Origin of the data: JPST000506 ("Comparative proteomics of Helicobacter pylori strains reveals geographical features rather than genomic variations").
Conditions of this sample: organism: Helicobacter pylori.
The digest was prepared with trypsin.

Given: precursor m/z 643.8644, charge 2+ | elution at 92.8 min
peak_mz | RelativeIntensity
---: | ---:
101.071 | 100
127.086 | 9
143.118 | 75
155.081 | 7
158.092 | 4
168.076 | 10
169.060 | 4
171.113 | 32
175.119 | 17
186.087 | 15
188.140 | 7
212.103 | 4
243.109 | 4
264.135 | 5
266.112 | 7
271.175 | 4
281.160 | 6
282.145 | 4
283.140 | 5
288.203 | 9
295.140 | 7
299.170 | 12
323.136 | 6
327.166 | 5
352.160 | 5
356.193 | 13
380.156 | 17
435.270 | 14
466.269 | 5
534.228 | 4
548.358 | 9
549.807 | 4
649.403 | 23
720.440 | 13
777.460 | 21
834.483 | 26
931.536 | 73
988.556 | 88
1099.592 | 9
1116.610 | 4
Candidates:
1. GLQGPGGATLFLR | firm, 99%
Mods: none
Molecular formula: C58H95N17O16
Precursor error: -0.0 ppm
Cleavages seen: 11 of 12
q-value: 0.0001
Observed mass: 1285.714 Da
Residues whose order the peaks leave open: G1-L2
Marked peaks:
101.071 Imm-Q
988.556 y10+
143.118 a2+
931.536 y9+
171.113 b2+
834.483 y8+
649.403 y5+
777.460 y7+
175.119 y1+
186.087 int QG
435.270 y3+
720.440 y6+
356.193 b4+
299.170 b3+
1099.592 y11-NH3+
548.358 y4+
127.086 int GP-CO
288.203 y2+
155.081 int GP
281.160 b3-H2O+
283.140 int QGP
466.269 y9++
212.103 int GPG
1116.610 y11+
549.807 y11-H2O++
271.175 a3+
158.092 y1-NH3+
282.145 b3-NH3+